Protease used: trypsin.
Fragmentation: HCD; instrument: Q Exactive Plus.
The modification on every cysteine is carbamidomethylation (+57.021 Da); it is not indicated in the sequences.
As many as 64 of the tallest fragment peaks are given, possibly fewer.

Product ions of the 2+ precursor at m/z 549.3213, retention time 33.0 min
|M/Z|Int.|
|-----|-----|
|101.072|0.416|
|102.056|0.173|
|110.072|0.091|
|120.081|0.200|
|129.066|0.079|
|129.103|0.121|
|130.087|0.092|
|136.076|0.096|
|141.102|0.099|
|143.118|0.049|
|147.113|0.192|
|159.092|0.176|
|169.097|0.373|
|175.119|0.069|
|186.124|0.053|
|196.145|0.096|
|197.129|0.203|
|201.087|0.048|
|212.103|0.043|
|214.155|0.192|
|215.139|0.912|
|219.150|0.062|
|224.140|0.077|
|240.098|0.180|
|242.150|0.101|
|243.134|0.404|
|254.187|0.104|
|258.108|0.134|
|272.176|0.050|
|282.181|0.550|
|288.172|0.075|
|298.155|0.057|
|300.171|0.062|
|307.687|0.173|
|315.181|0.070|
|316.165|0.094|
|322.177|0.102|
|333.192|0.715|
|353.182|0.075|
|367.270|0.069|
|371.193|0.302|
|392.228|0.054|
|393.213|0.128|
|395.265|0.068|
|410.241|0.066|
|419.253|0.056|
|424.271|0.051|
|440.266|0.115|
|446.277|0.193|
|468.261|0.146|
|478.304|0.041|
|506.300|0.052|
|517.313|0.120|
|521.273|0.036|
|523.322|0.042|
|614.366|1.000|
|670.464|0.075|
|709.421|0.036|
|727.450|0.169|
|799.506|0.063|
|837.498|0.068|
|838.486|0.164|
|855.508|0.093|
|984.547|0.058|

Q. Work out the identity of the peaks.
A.
147.113  y1
333.192  y2
446.277  y3
517.313  y4
614.366  y5
307.687  y5^2
727.450  y6
855.508  y7
984.547  y8
243.134  b2
371.193  b3
129.103  y1-H2O
130.087  y1-NH3
315.181  y2-H2O
316.165  y2-NH3
838.486  y7-NH3
353.182  b3-H2O
215.139  a2
141.102  internal PA-CO
169.097  internal PA
214.155  internal QL-CO
240.098  internal EQ-H2O
242.150  internal QL
258.108  internal EQ
272.176  internal IW-CO
282.181  internal LPA
300.171  internal IW
395.265  internal LPAI
410.241  internal QLPA
468.261  internal PAIW
101.072  imm(Q)
102.056  imm(E)
159.092  imm(W)

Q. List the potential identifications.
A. LEQLPAIWK (almost certain)

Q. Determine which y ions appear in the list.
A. y1, y2, y3, y4, y5, y6, y7 and y8.

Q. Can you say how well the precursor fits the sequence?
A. Error in ppm: 0.0 (calculated m/z 549.3213).